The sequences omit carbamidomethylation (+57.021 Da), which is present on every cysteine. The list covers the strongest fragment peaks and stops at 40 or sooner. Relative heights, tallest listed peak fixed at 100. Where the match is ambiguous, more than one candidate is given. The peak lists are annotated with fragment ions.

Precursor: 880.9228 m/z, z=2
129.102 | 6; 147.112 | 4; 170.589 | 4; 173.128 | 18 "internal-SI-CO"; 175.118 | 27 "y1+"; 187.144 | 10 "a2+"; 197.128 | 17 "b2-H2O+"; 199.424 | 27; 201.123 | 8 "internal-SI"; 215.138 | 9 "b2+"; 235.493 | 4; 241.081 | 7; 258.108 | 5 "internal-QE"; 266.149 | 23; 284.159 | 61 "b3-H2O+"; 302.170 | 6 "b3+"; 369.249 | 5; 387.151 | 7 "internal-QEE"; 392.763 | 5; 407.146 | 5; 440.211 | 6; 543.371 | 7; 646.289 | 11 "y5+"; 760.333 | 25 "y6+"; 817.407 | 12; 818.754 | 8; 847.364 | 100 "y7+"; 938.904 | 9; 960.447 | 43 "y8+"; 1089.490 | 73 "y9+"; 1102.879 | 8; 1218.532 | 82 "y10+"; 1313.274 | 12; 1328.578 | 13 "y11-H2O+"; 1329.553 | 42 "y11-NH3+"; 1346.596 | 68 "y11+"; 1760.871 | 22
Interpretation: ITSIQEELSNNNNER [0.99]
Formula: C70H117N23O30
Monoisotopic mass: 1759.8337 Da
Share of listed intensity explained: 78%
Backbone bonds with an ion: 10 of 14
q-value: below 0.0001
Precursor neutral mass: 1759.831 Da
Residues the ladder does not order: I1-T2, N11-E14

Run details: Species: Schistosoma mansoni. The sample: material: esophageal fragment of adult worm; time: adult, 45 days after mouse infection. The peptides come from proteins digested with trypsin. Analysis was carried out on Q Exactive HF.